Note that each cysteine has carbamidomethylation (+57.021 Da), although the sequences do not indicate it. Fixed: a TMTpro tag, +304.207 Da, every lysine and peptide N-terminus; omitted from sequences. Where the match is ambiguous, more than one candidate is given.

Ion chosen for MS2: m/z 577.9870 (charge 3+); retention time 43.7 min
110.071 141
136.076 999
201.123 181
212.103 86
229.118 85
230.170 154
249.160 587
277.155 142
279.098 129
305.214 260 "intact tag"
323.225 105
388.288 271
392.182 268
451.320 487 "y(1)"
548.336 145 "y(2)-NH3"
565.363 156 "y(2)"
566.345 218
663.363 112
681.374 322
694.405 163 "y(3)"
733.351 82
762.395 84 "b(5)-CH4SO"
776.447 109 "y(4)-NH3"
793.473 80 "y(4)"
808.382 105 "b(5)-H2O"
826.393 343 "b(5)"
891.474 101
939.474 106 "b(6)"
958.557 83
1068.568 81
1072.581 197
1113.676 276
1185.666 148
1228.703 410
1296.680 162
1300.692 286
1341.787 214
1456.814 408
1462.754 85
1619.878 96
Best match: DM[Oxidation]TTGIVENK
Reliability: secure
Other candidates: -
Modifications: oxidation on M2
Elemental formula: C61[13C]14H128N14[15N]4O25S
Theoretical neutral mass: 1730.9370 Da
Bonds covered: 5 of 9
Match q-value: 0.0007
Protein: Guanine nucleotide-binding protein G(z) subunit alpha (Gnaz, P19627)
Location: 180-189
Organism: Rattus norvegicus

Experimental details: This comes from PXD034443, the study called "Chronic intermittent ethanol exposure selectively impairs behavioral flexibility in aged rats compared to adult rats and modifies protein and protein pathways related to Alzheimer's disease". The sample derives from Rattus norvegicus. The sample: material: hippocampus; time: young adult (8 weeks old at start); tmt mix: ethanol gavage and water gavage rats; fraction: 19. Peptides were generated by digestion with trypsin. Spectra were acquired on Q Exactive HF.